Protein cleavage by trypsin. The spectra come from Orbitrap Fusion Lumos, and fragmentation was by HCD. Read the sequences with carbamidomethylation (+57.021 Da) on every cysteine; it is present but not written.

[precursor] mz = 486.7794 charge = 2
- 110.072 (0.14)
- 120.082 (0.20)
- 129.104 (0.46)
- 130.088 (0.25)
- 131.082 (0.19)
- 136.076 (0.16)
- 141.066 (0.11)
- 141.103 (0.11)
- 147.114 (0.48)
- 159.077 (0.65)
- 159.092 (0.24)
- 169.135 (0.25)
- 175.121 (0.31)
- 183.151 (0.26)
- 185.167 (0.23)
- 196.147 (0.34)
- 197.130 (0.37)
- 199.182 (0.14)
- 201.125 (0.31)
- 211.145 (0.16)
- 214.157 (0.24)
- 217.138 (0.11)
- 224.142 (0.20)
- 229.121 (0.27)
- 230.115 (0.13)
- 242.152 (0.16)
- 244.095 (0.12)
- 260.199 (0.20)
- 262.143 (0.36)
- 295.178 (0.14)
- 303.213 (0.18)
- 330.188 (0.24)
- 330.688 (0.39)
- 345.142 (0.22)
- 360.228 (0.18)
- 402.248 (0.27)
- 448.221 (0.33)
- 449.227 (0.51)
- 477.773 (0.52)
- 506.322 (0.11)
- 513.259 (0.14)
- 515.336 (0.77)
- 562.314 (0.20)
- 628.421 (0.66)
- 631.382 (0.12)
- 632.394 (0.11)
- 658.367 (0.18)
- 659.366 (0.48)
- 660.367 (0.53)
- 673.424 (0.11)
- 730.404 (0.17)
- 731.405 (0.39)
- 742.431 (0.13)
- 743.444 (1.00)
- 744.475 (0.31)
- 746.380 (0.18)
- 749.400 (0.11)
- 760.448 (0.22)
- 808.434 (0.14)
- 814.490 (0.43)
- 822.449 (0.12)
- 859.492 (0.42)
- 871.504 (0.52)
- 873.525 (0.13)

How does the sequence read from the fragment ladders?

The neutral mass of the precursor (m/z 486.7794, 2+) is 971.544 Da.

y ladder from the C-terminus, baseline water + proton = 19.018:
y1 175.121: +156.103 = R
y3 402.248: +227.127 = a mass that would fit A + R, or L/I + N, or Q + V
y4 515.336: +113.088 = L/I
y5 628.421: +113.085 = L/I
y6 743.444: +115.023 = D
y7 814.490: +71.046 = A
y8 871.504: +57.014 = G
Interval from the last y ion to the full peptide (MH+): 101.05 = T

The b series is read from the N-terminus and starts from a proton (1.007):
b2 159.077: +158.070 = a mass that would fit A + S, or G + T
b3 230.115: +71.038 = A
b4 345.142: +115.027 = D

From these steps alone: TGADLL[gap 227.127]R. L is written for L/I.

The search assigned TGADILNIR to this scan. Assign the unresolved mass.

227.127 = NI (calculated 227.127)
Its calculated mass is 971.540 Da, and the precursor gives 971.544.

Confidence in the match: secure
Interpreted peaks:
- 131.082: a_2
- 141.066: b_2-H2O
- 159.077: b_2
- 175.121: y_1
- 230.115: b_3
- 244.095: GAD internal
- 345.142: b_4
- 402.248: y_3
- 477.773: parent-H2O 2+
- 515.336: y_4
- 628.421: y_5
- 743.444: y_6
- 814.490: y_7
- 871.504: y_8